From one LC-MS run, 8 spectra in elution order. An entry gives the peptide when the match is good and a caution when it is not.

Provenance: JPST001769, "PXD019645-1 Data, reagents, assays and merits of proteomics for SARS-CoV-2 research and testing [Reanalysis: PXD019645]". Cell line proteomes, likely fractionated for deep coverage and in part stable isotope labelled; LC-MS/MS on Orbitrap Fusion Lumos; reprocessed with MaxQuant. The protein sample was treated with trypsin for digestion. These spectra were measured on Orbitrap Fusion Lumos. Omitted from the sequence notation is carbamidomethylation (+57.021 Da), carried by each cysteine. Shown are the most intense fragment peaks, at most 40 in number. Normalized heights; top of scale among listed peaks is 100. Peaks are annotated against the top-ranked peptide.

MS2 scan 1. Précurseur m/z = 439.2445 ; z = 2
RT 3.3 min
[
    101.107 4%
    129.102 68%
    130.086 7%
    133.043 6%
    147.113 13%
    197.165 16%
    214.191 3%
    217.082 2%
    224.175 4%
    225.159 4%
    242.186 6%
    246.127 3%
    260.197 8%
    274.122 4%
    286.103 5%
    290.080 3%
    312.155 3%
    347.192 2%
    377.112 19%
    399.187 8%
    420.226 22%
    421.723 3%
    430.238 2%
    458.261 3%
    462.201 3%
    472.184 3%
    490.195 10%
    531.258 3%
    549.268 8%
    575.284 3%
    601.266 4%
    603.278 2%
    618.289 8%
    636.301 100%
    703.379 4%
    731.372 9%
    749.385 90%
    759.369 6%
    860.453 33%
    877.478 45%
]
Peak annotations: y1+ (147.113), y2+ (260.197), y3+ (420.226), y4+ (549.268), y5+ (636.301), y6+ (749.385), b2+ (242.186), b4+ (458.261), b5+ (618.289), b6+ (731.372), y1-H2O+ (129.102), y1-NH3+ (130.086), y4-H2O+ (531.258), b2-H2O+ (224.175), b2-NH3+ (225.159), b5-NH3+ (601.266), a1+ (101.107), a2+ (214.191), a6+ (703.379), precursor-H2O++ (430.238), precursor+ (877.478), SE internal (217.082), CL-CO internal (246.127), CL internal (274.122), EC internal (290.080), SEC internal (377.112), LSEC internal (490.195), imm C(cam) (133.043)
Likeliest peptide: KLSECLK - 99%
Measured neutral mass: 876.474 Da

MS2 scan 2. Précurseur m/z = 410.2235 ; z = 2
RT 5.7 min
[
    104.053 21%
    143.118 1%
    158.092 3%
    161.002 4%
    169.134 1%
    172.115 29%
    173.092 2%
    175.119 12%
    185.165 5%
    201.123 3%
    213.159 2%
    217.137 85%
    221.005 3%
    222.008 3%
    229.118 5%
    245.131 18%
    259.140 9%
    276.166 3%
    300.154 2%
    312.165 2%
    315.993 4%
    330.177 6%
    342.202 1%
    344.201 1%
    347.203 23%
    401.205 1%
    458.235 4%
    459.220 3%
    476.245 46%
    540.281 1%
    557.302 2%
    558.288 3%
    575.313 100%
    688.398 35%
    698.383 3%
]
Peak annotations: y1+ (175.119), y2+ (276.166), y3+ (347.203), y4+ (476.245), y5+ (575.313), y6+ (688.398), b2+ (245.131), b3+ (344.201), y1-NH3+ (158.092), y2-NH3+ (259.140), y3-NH3+ (330.177), y4-H2O+ (458.235), y4-NH3+ (459.220), y5-H2O+ (557.302), y5-NH3+ (558.288), a2+ (217.137), AT internal (173.092), LV-CO internal (185.165), VE-CO internal (201.123), LV internal (213.159), VE internal (229.118), VEA internal (300.154), LVE internal (342.202), VEAT internal (401.205), imm M (104.053)
Likeliest peptide: MLVEATR - 99%
Measured neutral mass: 818.432 Da

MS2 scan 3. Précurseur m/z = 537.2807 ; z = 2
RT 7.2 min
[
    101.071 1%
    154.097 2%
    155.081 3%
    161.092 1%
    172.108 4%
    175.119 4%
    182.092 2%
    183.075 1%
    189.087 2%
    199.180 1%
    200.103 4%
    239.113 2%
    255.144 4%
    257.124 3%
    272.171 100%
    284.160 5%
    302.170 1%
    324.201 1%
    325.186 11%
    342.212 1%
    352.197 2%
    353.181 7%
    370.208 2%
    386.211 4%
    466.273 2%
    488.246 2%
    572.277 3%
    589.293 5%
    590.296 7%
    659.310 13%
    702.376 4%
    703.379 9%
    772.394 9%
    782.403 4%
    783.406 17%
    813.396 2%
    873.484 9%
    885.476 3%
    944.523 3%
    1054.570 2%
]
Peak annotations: y1+ (175.119), y2+ (272.171), y4+ (386.211), y6+ (572.277), y7+ (659.310), y8+ (772.394), y9+ (885.476), b2+ (189.087), b3+ (302.170), y2-NH3+ (255.144), b3-H2O+ (284.160), a2+ (161.092), GP internal (155.081)
Likeliest peptide: TSLLSADGGPR - 99%
Measured neutral mass: 1072.547 Da

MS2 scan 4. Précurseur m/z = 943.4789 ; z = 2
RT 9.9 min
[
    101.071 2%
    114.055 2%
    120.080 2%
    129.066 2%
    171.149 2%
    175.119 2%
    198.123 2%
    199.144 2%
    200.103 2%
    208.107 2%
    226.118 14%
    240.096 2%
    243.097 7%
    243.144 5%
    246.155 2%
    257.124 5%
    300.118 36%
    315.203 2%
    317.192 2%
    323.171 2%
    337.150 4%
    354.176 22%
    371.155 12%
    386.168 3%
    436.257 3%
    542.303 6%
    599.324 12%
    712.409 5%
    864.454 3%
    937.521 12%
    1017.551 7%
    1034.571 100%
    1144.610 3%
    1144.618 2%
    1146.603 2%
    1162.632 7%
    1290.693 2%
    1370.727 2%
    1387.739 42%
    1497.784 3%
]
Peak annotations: y1+ (175.119), y2+ (246.155), y3+ (317.192), y6+ (542.303), y7+ (599.324), y8+ (712.409), y10+ (937.521), y11+ (1034.571), y12+ (1162.632), y13+ (1290.693), y14+ (1387.739), b1+ (114.055), b2+ (243.097), b3+ (300.118), b4+ (371.155), y11-NH3+ (1017.551), y14-NH3+ (1370.727), GA internal (129.066), QP-CO internal (198.123), AQ internal (200.103), QP internal (226.118), QQ internal (257.124), QPP internal (323.171), QPQ internal (354.176), EGAQ internal (386.168), PPQL internal (436.257), imm Q (101.071)
Likeliest peptide: [Acetyl]-AEGAQPQQPPQLGPGAAAR - 99%
Measured neutral mass: 1884.943 Da

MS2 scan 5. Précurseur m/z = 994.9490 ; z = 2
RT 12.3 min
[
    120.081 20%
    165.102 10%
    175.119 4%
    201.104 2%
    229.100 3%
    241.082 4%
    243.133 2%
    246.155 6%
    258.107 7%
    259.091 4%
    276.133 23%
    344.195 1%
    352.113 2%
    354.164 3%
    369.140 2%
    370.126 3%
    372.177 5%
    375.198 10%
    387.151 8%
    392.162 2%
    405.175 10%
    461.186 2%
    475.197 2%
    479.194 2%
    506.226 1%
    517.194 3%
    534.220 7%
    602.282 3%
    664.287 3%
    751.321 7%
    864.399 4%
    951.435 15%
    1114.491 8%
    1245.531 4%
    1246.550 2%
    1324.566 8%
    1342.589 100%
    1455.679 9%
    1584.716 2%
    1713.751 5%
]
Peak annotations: y1+ (175.119), y2+ (246.155), y3+ (375.198), y6+ (664.287), y7+ (751.321), y8+ (864.399), y9+ (951.435), y10+ (1114.491), y11+ (1245.531), y12+ (1342.589), y13+ (1455.679), y14+ (1584.716), y15+ (1713.751), b2+ (276.133), b3+ (405.175), b4+ (534.220), y12-H2O+ (1324.566), b4-NH3+ (517.194), a4+ (506.226), PM-CO internal (201.104), PM internal (229.100), EE-H2O internal (241.082), EL internal (243.133), QE internal (258.107), EE internal (259.091), EEL-H2O internal (354.164), QEE-H2O internal (369.140), EEL internal (372.177), QEE internal (387.151), PMY internal (392.162), PMYS internal (479.194), imm F (120.081)
Likeliest peptide: FQEELPMYSLSSSDEAR - 99%
Measured neutral mass: 1987.883 Da

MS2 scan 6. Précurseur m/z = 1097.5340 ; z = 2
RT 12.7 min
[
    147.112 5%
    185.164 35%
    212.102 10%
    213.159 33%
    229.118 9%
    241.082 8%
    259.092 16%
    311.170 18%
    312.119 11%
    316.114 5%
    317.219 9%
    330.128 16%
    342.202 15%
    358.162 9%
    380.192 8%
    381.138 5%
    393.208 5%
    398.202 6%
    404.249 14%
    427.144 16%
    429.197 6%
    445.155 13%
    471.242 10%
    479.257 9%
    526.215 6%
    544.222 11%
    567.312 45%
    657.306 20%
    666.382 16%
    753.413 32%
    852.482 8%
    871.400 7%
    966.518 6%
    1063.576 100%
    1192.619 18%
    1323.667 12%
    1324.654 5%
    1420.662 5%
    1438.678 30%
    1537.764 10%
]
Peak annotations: y1+ (147.112), y3+ (317.219), y4+ (404.249), y5+ (567.312), y6+ (666.382), y7+ (753.413), y8+ (852.482), y9+ (966.518), y10+ (1063.576), y11+ (1192.619), y12+ (1323.667), y13+ (1438.678), y14+ (1537.764), b2+ (213.159), b3+ (342.202), b4+ (471.242), b6+ (657.306), b8+ (871.400), y13-H2O+ (1420.662), a2+ (185.164), PN internal (212.102), VE internal (229.118), EE-H2O internal (241.082), EE internal (259.092), PNV internal (311.170), EEA-H2O internal (312.119), EAD internal (316.114), EEA internal (330.128), VEE internal (358.162), PNVS internal (398.202), VEEA internal (429.197), EEAD internal (445.155)
Likeliest peptide: IVEEADVDMEPNVSVYSGLK - 99%
Measured neutral mass: 2193.053 Da

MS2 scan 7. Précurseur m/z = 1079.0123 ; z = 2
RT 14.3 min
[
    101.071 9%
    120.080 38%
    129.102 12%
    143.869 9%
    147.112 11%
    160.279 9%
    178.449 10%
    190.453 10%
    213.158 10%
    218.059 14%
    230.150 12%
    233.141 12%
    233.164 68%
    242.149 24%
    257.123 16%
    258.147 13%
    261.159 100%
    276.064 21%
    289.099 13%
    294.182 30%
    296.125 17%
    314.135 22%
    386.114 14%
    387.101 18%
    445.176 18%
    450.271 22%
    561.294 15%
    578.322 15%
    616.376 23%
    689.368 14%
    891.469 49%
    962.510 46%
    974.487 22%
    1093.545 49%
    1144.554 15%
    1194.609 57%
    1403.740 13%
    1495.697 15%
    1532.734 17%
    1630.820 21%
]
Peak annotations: y1+ (147.112), y2+ (294.182), y4+ (450.271), y5+ (578.322), y8+ (891.469), y9+ (962.510), y10+ (1093.545), y11+ (1194.609), y13+ (1495.697), b2+ (261.159), y1-H2O+ (129.102), y5-NH3+ (561.294), y6-NH3+ (689.368), a2+ (233.164), IQ internal (242.149), QQ internal (257.123), CD internal (276.064), QC internal (289.099), imm Q (101.071), imm F (120.080)
Likeliest peptide: FLIQCDWTMAGQQQGVFK - 99%
Measured neutral mass: 2156.010 Da

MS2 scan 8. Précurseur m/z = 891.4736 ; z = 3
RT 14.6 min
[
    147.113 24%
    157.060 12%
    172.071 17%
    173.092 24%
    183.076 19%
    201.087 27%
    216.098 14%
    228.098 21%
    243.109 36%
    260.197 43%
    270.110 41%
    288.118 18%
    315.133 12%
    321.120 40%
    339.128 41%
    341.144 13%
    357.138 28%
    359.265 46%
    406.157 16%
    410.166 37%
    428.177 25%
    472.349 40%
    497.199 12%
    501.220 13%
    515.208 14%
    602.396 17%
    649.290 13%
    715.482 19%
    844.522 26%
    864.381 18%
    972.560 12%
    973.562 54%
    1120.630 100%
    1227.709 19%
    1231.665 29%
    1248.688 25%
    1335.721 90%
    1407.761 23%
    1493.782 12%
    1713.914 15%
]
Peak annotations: y1+ (147.113), y11+ (1227.709), y16+ (1713.914), b2+ (172.071), b3+ (243.109)
Likeliest peptide: NGAFVNAATLGAQETPLHLVALYSSK - 60%
Measured neutral mass: 2671.399 Da
Apparently also in the isolation window: EASSASQFEELEIVLK, charge 2, m/z 890.46; its peaks: b2+ (201.087), y2+ (260.197), b3+ (288.118), y3+ (359.265), y4+ (472.349), y8+ (972.560)